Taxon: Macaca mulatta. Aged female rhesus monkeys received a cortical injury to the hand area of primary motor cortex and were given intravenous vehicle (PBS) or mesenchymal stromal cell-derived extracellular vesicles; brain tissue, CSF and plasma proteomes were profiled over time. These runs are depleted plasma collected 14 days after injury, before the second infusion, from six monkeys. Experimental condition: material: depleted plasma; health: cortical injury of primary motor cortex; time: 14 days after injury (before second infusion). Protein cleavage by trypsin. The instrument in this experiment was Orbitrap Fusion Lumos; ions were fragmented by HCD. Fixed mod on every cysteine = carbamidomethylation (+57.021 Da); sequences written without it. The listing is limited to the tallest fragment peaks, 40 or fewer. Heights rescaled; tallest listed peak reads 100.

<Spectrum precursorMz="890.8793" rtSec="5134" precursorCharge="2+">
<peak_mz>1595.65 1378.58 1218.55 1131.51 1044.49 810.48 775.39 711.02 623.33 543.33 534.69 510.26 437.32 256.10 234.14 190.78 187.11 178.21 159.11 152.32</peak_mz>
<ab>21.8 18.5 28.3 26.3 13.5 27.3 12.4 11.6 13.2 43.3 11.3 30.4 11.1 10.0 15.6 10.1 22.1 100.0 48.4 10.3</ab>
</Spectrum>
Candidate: SVTDCSSNFCLFESK
Chance of being right: 0.99
Theoretical neutral mass: 1779.7444 Da
Error: -0.2 ppm
Explained intensity: 45%
Precursor neutral mass: 1779.744 Da
Peptide ends: one end was not made by the enzyme
Assignments:
a2	159.11
b2	187.11
y2	234.14
y4	510.26
y5	623.33
y8	1044.49
y9	1131.51
y10	1218.55
y11	1378.58